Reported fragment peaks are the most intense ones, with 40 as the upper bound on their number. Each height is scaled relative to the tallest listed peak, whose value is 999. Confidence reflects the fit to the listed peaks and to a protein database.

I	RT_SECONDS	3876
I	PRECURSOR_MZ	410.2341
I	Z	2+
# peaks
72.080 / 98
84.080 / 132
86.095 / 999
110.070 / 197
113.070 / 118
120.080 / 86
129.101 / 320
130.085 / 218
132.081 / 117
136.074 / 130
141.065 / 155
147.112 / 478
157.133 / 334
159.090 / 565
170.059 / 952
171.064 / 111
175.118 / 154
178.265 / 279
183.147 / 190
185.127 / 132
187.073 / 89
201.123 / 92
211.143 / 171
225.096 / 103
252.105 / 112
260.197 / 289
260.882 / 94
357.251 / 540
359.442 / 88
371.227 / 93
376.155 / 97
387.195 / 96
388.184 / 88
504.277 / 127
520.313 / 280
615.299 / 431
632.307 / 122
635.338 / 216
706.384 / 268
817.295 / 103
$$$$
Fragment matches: {"y1 +K": 147.112, "y2 +I": 260.197, "y3 +P": 357.251, "y4 +Y": 520.313, "y5 +D": 635.338, "y6 +A": 706.384, "b2 +LA": 185.127, "y1-H2O": 129.101, "y1-NH3": 130.085, "a2": 157.133, "int(AD)": 187.073, "int(PI)": 211.143, "K-NH3 immonium": 84.080, "L/I immonium": 86.095, "Y immonium": 136.074}
Possible identities:
1. LADYPIK, 99%
Chemical formula: C39H62N8O11 | Precursor mass error: -0.2 ppm | Matched intensity: 50% | Bond coverage: 6 of 6 | Precursor neutral mass: 818.454 Da

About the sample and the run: Recorded for this sample: organism: Saccharomyces cerevisiae. Proteins were proteolysed with trypsin. Note that fragmentation was by HCD.